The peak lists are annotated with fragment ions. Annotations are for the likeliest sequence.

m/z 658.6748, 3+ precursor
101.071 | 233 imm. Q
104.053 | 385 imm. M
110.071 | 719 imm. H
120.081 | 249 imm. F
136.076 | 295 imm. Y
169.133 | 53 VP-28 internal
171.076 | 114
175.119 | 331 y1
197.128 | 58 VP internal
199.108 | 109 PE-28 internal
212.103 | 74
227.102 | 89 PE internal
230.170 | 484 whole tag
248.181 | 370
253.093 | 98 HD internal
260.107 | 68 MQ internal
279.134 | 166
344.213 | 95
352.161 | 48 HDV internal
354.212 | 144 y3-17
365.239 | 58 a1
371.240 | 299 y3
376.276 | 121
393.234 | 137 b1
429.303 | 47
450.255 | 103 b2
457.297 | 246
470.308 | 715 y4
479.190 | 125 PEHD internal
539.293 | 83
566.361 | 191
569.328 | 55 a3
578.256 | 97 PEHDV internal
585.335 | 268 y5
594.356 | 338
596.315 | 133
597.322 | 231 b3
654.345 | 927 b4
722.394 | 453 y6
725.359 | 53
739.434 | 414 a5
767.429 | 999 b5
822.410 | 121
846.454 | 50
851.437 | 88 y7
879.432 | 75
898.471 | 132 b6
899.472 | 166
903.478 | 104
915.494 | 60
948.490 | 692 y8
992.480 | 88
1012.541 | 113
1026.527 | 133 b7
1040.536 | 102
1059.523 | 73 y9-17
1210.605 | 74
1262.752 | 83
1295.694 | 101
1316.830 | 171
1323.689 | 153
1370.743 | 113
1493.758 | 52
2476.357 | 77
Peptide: [TMT6plex]-YGFGLMQPEHDVPVR - confident
Modified residues: a TMT 6/10/11-plex tag on the N-terminus; Calculated monoisotopic mass: 1973.0032 Da; Matched intensity: 71%; Bond coverage: 13 of 14; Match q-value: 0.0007; Protein match: Prostacyclin synthase (PTGIS, Q16647); Species: Homo sapiens; Measured neutral mass: 1973.003 Da

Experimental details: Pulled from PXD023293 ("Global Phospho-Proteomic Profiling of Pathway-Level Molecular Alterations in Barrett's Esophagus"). Taxonomy: Homo sapiens. The sample: material: esophageal biopsy; multiplexed: Barrett's esophagus, paired adjacent normal and non-Barrett's control biopsies. The proteins had been digested by trypsin. Measured on Q Exactive HF-X. Fragment m/z values are singly charged equivalents where a charge could be assigned, and as recorded otherwise.